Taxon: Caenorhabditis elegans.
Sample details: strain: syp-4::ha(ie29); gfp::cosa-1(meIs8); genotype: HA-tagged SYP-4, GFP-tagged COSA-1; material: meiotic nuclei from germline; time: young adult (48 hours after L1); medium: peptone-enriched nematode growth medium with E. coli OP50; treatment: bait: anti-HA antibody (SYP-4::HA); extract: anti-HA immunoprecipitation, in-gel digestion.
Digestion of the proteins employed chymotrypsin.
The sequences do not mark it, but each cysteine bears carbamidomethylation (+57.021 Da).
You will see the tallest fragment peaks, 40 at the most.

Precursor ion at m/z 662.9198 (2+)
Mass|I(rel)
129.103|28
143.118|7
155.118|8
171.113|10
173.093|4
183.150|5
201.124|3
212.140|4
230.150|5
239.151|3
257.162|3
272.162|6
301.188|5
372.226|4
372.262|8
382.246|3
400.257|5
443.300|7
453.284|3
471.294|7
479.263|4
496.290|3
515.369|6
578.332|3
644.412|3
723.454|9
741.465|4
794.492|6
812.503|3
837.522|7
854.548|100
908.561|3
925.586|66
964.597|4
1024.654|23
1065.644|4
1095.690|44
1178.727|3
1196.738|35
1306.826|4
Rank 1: KTAVAPIERVKL
P(correct): 99%
Molecular formula: C60H109N17O16 | Calculated monoisotopic mass: 1323.8238 Da | Share of listed intensity explained: 82% | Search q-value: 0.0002 | Measured neutral mass: 1323.825 Da | Termini: one end was not made by the enzyme
Assignments: {"143.118": "int. AV-CO", "171.113": "int. AV", "173.093": "int. TA", "212.140": "b2-H2O", "230.150": "b2", "272.162": "int. TAV", "301.188": "b3", "372.262": "a4", "382.246": "b4-H2O", "400.257": "b4", "443.300": "a5", "453.284": "b5-H2O", "471.294": "b5", "496.290": "int. PIER", "515.369": "y4", "644.412": "y5", "723.454": "int. PIERVK", "837.522": "y7-NH3", "854.548": "y7", "908.561": "y8-NH3", "925.586": "y8", "1024.654": "y9", "1065.644": "b10", "1095.690": "y10", "1178.727": "y11-H2O", "1196.738": "y11"}